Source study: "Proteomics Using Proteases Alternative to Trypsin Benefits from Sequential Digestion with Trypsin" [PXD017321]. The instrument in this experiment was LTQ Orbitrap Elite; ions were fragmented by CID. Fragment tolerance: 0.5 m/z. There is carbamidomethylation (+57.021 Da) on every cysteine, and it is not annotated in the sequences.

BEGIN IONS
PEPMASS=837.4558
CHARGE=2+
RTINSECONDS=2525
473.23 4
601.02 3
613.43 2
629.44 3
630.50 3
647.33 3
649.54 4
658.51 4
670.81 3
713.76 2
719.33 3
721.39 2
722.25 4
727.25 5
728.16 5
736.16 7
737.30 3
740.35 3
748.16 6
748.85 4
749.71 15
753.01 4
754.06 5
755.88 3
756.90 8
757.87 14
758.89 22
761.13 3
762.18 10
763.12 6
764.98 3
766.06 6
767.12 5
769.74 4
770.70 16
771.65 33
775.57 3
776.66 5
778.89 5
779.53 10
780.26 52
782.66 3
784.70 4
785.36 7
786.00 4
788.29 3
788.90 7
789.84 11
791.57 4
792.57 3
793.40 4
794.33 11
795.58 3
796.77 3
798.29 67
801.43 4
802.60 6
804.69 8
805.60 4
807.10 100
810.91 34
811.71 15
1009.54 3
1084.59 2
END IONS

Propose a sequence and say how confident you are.
DSTRIGSAGTVRRQAV [99%]

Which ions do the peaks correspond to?
780.26 y15²⁺, 473.23 y4, 788.29 b8, 629.44 y5, 1084.59 y11-NH3, 613.43 b6-NH3

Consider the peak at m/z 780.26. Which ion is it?
m/z 780.26, ion y15²⁺, the last 15 residues (STRIGSAGTVRRQAV), charge 2+.

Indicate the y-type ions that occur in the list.
y4, y5 and y15.